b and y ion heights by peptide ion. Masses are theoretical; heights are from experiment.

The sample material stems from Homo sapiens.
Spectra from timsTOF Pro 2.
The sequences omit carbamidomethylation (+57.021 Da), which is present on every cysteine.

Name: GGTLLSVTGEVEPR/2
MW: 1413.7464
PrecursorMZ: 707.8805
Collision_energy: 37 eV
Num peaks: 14
272.17 45 y2
401.21 48 y3
442.27 13 b5
500.28 62 y4
529.30 45 b6
628.37 37 b7
629.33 8 y5
686.35 75 y6
787.39 57 y7
886.46 41 y8
915.48 25 b10
973.49 100 y9
1086.58 15 y10
1199.66 7 y11

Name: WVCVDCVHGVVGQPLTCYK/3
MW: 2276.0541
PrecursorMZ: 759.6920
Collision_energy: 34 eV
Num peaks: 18
286.15 33 b2
446.19 39 b3
455.23 100 y7²⁺
470.21 57 y3
533.27 98 y9²⁺
606.77 57 b10²⁺
679.85 69 y12²⁺
684.34 26 y5
781.39 66 y6
809.40 45 y14²⁺
866.91 50 y15²⁺
916.45 45 y16²⁺
966.47 69 y8
996.46 73 y17²⁺
1045.99 43 y18²⁺
1065.54 47 y9
1164.61 21 y10
1212.53 43 b10

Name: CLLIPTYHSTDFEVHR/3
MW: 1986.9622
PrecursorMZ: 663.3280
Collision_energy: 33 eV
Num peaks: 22
274.12 20 b2
312.18 31 y2
387.21 67 b3
499.76 42 b8²⁺
500.29 20 b4
540.29 31 y4
564.27 28 y9²⁺
645.80 35 y10²⁺
687.36 21 y5
696.32 24 y11²⁺
698.39 23 b6
744.85 100 y12²⁺
789.37 19 b13²⁺
801.39 32 y13²⁺
802.38 37 y6
857.93 18 y14²⁺
903.43 17 y7
914.47 22 y15²⁺
990.46 22 y8
1127.52 7 y9
1290.59 14 y10
1391.63 6 y11

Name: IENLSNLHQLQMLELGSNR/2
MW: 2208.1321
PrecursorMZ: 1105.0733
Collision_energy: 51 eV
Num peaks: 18
357.18 52 b3
433.22 75 y4
470.26 58 b4
546.30 66 y5
557.29 46 b5
675.34 100 y6
784.42 28 b7
788.43 13 y7
919.47 65 y8
921.48 41 b8
1047.53 47 y9
1049.54 68 b9
1160.61 42 y10
1162.62 65 b10
1288.67 42 y11
1290.68 34 b11
1421.72 78 b12
1425.73 32 y12

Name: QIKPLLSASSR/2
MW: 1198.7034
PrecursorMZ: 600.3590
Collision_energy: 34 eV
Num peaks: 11
242.15 15 b2
349.18 18 y3
370.24 23 b3
420.22 24 y4
467.30 17 b4
507.25 33 y5
620.34 16 y6
733.42 16 y7
830.47 100 y8
958.57 15 y9
1071.65 26 y10

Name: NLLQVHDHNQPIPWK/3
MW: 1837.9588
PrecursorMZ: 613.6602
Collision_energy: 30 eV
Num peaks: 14
333.19 49 y2
341.22 31 b3
430.24 75 y3
469.28 56 b4
510.27 60 y8²⁺
568.35 34 b5
600.30 52 b10²⁺
640.38 46 y5
685.85 96 y11²⁺
749.88 58 y12²⁺
806.42 96 y13²⁺
862.97 100 y14²⁺
1134.57 63 y9
1271.63 55 y10

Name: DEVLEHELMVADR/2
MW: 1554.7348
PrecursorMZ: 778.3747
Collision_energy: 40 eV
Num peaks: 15
344.15 95 b3
457.23 56 b4
460.25 69 y4
586.27 47 b5
591.29 58 y5
704.38 56 y6
723.33 68 b6
833.42 100 y7
852.37 43 b7
965.46 68 b8
970.48 56 y8
1099.52 58 y9
1195.57 53 b10
1212.60 50 y10
1311.67 7 y11

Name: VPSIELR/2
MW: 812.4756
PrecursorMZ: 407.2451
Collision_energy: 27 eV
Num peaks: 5
288.20 80 y2
417.25 59 y3
530.33 52 y4
617.36 100 y5
714.41 52 y6

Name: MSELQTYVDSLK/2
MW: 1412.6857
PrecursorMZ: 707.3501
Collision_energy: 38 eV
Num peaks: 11
347.23 100 y3
348.12 78 b3
461.21 53 b4
462.26 62 y4
561.32 46 y5
589.27 77 b5
724.39 72 y6
825.44 30 y7
953.49 34 y8
1066.58 32 y9
1282.65 10 y11